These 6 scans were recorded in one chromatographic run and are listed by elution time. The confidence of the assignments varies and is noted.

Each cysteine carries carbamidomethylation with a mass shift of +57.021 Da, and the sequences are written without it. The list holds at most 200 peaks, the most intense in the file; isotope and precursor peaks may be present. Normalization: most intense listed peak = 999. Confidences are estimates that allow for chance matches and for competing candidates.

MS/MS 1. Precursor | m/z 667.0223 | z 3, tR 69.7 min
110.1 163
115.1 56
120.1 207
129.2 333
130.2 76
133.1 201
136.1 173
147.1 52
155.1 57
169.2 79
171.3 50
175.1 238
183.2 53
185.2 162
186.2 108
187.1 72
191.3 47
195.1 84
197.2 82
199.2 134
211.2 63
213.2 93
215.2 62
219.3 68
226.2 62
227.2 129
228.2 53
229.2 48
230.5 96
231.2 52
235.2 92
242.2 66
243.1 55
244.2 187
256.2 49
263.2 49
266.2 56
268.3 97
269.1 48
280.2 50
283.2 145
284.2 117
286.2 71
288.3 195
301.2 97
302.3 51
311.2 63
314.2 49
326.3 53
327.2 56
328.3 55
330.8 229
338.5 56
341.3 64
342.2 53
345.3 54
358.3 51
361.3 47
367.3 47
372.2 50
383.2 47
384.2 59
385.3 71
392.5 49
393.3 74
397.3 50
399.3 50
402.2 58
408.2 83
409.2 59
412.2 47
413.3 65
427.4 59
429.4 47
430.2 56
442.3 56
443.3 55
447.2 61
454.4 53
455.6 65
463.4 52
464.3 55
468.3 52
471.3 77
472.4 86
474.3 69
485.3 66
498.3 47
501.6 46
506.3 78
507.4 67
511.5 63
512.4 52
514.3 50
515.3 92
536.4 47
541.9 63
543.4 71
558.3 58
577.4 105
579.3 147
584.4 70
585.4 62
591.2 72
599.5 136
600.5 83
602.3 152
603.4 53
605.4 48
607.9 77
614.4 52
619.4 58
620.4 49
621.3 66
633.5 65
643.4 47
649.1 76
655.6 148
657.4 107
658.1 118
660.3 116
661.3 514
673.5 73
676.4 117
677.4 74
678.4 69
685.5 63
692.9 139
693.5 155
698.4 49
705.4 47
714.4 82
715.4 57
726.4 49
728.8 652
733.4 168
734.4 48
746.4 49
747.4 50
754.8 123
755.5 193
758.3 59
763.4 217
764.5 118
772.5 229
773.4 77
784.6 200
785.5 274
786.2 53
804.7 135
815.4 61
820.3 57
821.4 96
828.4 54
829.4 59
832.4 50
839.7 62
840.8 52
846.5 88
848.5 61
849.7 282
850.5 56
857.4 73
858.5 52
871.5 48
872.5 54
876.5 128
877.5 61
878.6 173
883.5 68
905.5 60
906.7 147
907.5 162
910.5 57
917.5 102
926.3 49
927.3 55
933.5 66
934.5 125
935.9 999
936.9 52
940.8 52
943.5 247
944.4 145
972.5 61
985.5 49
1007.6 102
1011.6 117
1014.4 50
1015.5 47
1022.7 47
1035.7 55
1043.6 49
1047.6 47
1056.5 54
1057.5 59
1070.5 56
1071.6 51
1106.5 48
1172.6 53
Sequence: KGDEIAAVVLQ(deam)VDAERER (confidence 0.75) / KGDEIAAVVLQVDAERER at M+1 (confidence 0.15)
Fragment annotation, assuming the first: 175.1: y1 | 283.2: b3-H2O | 301.2: b3 | 330.8: y5²⁺ | 430.2: b4 | 614.4: b6 | 658.1: y11²⁺ | 660.3: y5 | 661.3: p-H2O³⁺ | 693.5: y12²⁺ | 728.8: y13²⁺ | 785.5: y14²⁺ | 883.5: b9 | 907.5: y16²⁺ | 935.9: y17²⁺

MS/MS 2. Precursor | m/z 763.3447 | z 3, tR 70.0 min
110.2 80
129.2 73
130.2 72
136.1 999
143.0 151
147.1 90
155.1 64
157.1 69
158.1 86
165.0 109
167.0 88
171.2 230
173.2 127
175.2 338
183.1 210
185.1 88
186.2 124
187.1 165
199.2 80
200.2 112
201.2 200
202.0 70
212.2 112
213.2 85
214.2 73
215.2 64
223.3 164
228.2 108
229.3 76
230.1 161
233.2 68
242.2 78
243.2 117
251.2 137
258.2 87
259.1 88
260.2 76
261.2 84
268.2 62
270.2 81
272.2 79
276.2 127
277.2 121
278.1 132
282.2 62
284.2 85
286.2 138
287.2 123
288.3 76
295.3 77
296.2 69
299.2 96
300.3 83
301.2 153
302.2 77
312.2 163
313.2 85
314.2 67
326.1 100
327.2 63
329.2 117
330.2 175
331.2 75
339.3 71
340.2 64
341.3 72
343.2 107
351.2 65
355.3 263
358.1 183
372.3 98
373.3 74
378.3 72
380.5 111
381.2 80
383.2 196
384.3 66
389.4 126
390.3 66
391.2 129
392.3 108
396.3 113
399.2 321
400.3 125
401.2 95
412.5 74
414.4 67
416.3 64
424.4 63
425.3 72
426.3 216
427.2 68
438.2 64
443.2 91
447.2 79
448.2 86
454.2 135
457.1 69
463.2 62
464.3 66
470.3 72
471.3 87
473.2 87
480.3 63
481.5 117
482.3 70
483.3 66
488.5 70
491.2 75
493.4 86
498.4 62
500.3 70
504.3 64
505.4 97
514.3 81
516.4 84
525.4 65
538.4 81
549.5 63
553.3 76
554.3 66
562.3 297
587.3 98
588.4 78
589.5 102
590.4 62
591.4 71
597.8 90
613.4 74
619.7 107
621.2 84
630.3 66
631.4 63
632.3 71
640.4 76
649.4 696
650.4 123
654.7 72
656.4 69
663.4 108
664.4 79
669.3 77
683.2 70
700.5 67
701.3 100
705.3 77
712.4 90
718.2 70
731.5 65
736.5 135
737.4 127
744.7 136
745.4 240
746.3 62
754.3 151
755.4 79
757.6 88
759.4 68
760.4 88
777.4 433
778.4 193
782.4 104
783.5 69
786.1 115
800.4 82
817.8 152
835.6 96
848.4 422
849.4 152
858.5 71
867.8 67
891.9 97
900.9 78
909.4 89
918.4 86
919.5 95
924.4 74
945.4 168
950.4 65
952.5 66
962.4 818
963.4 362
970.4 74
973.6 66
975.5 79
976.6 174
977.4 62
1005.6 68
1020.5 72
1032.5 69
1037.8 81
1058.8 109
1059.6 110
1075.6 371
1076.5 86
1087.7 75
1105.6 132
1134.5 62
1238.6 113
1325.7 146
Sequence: LGDNAN(deam)DVYSYLNAQSYSHR (confidence 0.90) / LGDN(deam)ANDVYSYLNAQSYSHR (confidence 0.05)
PTMs: deamidation on N6
Molecular formula: C98H142N28O36
Calculated mass: 2287.0142 Da
Error: -0.8 ppm
Backbone bonds with an ion: 16 of 19
Source protein: Uncharacterized protein (SPN3US_0022, G5DEB5)
Fragment annotation, assuming the first: 110.2: imm(H) | 136.1: imm(Y) | 171.2: b2 | 175.2: y1 | 258.2: a3 | 268.2: b3-H2O | 286.2: b3 | 312.2: y2 | 381.2: y3-H2O | 383.2: b4-NH3 | 384.3: b4-NH3 13C | 399.2: y3 | 454.2: b5-NH3 | 471.3: b5 | 562.3: y4 | 632.3: y5-NH3 | 649.4: y5 | 650.4: y5 13C | 663.4: y11²⁺ | 701.3: b7 | 759.4: y6-H2O | 760.4: y6-NH3 | 777.4: y6 | 778.4: y6 13C | 782.4: b8-H2O | 800.4: b8 | 848.4: y7 | 849.4: y7 13C | 909.4: y15²⁺ | 962.4: y8 | 1059.6: y18²⁺ | 1075.6: y9 | 1076.5: y9 13C | 1238.6: y10 | 1325.7: y11

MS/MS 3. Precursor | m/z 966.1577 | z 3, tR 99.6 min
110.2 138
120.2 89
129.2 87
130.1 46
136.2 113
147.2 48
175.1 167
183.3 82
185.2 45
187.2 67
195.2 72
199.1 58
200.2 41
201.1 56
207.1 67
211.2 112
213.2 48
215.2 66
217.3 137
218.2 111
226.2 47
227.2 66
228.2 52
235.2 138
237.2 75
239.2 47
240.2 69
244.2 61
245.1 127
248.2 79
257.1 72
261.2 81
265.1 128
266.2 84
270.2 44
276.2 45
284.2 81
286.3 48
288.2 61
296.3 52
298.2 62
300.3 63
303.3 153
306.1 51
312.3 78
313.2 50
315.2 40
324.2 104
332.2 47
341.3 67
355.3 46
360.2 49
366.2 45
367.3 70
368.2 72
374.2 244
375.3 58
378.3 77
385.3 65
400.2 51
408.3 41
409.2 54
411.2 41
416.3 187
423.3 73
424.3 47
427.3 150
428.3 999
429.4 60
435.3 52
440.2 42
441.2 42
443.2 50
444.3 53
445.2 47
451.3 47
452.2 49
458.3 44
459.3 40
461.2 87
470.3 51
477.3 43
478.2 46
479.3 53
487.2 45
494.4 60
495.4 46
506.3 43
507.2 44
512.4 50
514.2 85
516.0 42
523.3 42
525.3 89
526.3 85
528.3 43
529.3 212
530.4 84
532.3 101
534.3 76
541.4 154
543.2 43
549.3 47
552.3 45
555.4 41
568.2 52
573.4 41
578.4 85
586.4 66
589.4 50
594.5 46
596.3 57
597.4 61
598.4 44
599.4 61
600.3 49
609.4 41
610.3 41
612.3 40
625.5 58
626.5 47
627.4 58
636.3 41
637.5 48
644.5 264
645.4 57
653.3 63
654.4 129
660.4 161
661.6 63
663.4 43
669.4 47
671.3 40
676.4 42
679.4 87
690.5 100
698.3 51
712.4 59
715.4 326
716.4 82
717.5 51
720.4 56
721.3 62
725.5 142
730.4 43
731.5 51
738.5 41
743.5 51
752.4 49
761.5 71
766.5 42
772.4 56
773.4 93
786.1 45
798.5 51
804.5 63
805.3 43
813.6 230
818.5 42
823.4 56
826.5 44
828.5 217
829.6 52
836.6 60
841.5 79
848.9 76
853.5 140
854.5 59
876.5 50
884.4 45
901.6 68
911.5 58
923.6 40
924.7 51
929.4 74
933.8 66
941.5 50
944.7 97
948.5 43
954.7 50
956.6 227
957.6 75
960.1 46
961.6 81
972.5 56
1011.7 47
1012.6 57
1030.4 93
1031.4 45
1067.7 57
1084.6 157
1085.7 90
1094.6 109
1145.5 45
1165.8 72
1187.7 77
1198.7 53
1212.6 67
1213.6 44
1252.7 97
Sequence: TYIM(ox)AFGETPLTDVQQQQLADLLQR at M+1 (confidence 0.99)
PTMs: oxidation on M4
Molecular formula: C127H203N33O42S
Calculated mass: 2894.4484 Da
Backbone bonds with an ion: 16 of 24
Fragment annotation: 120.2: imm(F) | 136.2: imm(Y) | 175.1: y1 | 265.1: b2 | 303.3: y2 | 378.3: b3 | 416.3: y3 | 525.3: b4 | 529.3: y4 | 530.4: y4 13C | 596.3: b5 | 644.5: y5 | 645.4: y5 13C | 715.4: y6 | 716.4: y6 13C | 743.5: b6 | 828.5: y7 | 829.6: y7 13C | 929.4: b8 | 956.6: y8 | 957.6: y8 13C | 961.6: b17-H2O²⁺ | 1030.4: b9 | 1031.4: b9 13C | 1084.6: y9 | 1085.7: y9 13C

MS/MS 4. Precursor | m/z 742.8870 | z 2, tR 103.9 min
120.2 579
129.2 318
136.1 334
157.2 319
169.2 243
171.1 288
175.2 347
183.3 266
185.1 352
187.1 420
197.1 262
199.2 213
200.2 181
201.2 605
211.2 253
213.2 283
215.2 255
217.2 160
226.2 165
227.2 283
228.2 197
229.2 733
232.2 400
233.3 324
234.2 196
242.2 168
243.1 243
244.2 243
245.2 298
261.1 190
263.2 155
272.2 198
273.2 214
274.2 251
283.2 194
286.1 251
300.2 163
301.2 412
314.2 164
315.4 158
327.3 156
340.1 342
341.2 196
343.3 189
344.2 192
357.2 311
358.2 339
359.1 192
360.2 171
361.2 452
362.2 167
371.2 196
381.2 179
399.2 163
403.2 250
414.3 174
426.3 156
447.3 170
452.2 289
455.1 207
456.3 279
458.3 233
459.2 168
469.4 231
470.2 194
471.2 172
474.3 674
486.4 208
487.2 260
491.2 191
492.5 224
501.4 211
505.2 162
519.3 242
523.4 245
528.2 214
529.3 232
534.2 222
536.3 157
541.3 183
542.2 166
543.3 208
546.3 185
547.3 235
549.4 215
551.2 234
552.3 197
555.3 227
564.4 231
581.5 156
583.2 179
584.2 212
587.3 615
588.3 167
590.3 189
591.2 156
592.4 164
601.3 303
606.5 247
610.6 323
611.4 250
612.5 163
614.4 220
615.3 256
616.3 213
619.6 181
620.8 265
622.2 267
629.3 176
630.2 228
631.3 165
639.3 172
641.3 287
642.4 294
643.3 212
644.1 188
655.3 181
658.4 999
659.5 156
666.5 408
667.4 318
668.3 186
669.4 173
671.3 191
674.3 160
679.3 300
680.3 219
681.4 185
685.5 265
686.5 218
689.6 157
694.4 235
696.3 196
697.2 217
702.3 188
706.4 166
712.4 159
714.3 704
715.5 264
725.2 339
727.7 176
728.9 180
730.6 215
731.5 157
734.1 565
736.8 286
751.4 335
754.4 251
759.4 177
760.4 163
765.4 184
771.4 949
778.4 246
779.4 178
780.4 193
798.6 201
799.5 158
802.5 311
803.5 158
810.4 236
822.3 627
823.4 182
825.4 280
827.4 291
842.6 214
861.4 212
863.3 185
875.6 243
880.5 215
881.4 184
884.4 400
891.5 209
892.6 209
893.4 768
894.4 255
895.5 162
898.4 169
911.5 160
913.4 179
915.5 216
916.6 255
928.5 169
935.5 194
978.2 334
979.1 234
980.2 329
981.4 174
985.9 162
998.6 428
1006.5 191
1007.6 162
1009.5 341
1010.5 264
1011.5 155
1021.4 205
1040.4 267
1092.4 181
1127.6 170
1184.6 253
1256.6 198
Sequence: (fo)-GNTGENLLALLEGR (confidence 0.80)
Fragment annotation: 175.2: y1 | 232.2: y2 | 273.2: a3 | 301.2: b3 | 340.1: b4-H2O | 344.2: y3-NH3 | 358.2: b4 | 361.2: y3 | 456.3: y4-H2O | 474.3: y4 | 487.2: b5 | 583.2: b6-H2O | 587.3: y5 | 588.3: y5 13C | 601.3: b6 | 658.4: y6 | 659.5: y6 13C | 696.3: b7-H2O | 697.2: b7-NH3 | 714.3: b7 | 734.1: p-H2O²⁺ | 771.4: y7 | 810.4: b8-NH3 | 827.4: b8 | 884.4: y8 | 898.4: b9 | 998.6: y9 | 1127.6: y10

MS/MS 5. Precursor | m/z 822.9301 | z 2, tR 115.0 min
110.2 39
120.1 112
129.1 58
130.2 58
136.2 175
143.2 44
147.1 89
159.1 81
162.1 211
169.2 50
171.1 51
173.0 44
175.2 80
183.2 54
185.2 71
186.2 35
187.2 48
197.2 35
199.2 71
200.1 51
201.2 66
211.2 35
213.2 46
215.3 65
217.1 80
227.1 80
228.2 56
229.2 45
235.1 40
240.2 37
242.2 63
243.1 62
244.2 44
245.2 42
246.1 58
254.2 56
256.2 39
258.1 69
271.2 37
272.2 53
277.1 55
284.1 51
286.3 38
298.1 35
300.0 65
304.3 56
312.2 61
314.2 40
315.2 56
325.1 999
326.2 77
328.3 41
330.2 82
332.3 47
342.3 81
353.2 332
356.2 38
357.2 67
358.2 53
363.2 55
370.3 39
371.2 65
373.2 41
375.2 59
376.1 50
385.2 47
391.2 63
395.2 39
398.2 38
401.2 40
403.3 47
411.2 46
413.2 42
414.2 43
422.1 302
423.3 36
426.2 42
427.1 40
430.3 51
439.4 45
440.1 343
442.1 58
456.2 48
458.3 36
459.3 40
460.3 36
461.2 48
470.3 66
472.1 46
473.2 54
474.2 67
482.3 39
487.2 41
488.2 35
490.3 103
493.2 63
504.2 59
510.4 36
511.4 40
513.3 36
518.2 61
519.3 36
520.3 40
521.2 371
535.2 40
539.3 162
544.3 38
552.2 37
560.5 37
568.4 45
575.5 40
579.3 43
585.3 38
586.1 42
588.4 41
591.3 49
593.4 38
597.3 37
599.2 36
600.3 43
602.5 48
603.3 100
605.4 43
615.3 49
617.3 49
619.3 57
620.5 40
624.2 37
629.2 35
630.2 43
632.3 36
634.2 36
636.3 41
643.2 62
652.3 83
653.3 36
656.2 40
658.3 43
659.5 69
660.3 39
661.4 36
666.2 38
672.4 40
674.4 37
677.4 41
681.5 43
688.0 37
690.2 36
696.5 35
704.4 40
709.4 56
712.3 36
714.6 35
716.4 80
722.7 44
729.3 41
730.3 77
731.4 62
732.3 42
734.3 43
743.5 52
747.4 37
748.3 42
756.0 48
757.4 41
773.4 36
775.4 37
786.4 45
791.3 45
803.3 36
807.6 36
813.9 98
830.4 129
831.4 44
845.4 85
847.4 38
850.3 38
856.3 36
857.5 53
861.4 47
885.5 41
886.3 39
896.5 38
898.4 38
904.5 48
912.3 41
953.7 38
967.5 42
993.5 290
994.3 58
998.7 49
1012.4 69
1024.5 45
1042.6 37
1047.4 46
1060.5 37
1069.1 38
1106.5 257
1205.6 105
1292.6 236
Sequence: (+26)-YYSVIYNLIDEVK (confidence 0.85)
PTMs: an acetaldehyde adduct on the N-terminus
Calculated mass: 1643.8447 Da
Error: +0.6 ppm
Backbone bonds with an ion: 11 of 12
Fragment annotation: 136.2: imm(Y) | 147.1: y1 | 162.1: a1 | 246.1: y2 | 325.1: a2 | 353.2: b2 | 375.2: y3 | 422.1: b3-H2O | 440.1: b3 | 490.3: y4 | 521.2: b4-H2O | 539.3: b4 | 603.3: y5 | 652.3: b5 | 653.3: b5 13C | 716.4: y6 | 813.9: p-H2O²⁺ | 830.4: y7 | 831.4: y7 13C | 993.5: y8 | 1042.6: b8 | 1106.5: y9 | 1205.6: y10 | 1292.6: y11

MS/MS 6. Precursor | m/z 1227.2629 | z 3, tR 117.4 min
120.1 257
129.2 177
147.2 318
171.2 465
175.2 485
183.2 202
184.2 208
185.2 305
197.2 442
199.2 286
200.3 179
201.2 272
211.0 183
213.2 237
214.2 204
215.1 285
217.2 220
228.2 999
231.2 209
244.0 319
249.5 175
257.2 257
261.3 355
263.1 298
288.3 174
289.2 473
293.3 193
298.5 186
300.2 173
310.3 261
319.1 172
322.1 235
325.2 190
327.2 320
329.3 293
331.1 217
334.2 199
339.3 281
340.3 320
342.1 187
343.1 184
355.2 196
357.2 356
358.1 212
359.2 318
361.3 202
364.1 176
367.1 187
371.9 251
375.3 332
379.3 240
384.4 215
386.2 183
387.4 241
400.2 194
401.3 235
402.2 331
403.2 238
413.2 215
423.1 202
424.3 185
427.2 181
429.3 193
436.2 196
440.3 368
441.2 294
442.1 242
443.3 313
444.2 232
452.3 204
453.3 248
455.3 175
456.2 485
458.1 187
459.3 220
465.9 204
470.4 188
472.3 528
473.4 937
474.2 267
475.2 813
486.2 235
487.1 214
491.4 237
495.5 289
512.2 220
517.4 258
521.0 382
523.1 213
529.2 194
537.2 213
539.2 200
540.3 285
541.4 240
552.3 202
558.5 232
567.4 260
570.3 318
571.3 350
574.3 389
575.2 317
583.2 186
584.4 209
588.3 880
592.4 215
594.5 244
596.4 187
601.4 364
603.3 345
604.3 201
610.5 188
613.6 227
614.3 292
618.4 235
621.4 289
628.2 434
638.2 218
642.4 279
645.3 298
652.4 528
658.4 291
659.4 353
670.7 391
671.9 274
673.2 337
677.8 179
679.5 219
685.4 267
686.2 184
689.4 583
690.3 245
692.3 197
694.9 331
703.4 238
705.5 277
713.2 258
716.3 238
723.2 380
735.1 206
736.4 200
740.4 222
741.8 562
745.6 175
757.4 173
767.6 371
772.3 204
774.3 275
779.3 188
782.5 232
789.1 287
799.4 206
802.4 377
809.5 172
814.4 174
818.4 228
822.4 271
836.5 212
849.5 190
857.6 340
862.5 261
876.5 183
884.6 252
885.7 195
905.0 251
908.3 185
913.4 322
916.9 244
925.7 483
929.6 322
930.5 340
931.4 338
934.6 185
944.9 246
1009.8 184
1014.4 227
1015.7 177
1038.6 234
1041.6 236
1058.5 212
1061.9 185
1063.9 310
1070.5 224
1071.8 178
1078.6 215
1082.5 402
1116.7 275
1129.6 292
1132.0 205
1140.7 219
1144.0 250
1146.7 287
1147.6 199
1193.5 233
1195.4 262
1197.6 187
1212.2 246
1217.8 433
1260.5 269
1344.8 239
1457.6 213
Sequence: ELPTQFGAGNTINLQLNDEDFTMAQQITDAINR at M+1 (confidence 0.85)
PTMs: none
Molecular formula: C157H248N44O56S
Calculated mass: 3677.7632 Da
Backbone bonds with an ion: 14 of 32
Fragment annotation: 120.1: imm(F) | 175.2: y1 | 289.2: y2 | 340.3: b3 | 402.2: y3 | 473.4: y4 | 552.3: b5-NH3 | 588.3: y5 | 689.4: y6 | 690.3: y6 13C | 716.3: b6 | 802.4: y7 | 849.5: b16²⁺ | 930.5: y8 | 934.6: y16²⁺ | 1041.6: y9-NH3 | 1116.7: b11 | 1129.6: y10

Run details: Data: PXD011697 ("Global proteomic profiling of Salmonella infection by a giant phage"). Sample from Salmonella phage SPN3US. Sample conditions: material: cells; medium: M9CA medium with glucose. The proteins were cleaved with trypsin. The mass spectrometer was Orbitrap Fusion Lumos. MS2 resolution: low (0.5 m/z tolerance).